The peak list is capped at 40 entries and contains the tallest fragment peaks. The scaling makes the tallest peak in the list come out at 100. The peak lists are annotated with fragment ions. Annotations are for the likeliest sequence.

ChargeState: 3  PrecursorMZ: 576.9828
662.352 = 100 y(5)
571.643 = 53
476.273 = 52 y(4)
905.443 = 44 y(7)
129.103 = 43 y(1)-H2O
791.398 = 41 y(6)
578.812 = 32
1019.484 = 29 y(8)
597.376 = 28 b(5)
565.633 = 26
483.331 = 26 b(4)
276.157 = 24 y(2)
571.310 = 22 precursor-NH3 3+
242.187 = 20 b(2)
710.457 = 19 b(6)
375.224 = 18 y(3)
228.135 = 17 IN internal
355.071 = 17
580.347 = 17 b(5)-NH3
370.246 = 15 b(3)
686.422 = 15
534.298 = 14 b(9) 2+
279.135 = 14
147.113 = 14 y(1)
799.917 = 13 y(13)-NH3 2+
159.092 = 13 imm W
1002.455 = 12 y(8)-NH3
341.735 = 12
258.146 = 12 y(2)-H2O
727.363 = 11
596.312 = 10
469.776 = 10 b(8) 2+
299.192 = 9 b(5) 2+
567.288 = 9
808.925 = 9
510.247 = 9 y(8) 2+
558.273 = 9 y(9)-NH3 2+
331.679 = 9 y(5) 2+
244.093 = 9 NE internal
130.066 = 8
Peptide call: LKQINLNNEWTVEK
Confidence in the match: secure, 99%
Molecular formula: C77H125N21O24 | Monoisotopic mass: 1727.9206 Da | Matched intensity: 75% | Bonds covered: 12 of 13 | Protein: Volume-regulated anion channel subunit LRRC8B (LRRC8B, Q6P9F7) | Residues: 396-409 | Taxon: Homo sapiens | Precursor neutral mass: 1727.927 Da

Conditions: The specimen is from Homo sapiens. The protein sample was treated with trypsin for digestion. Fragmentation = HCD.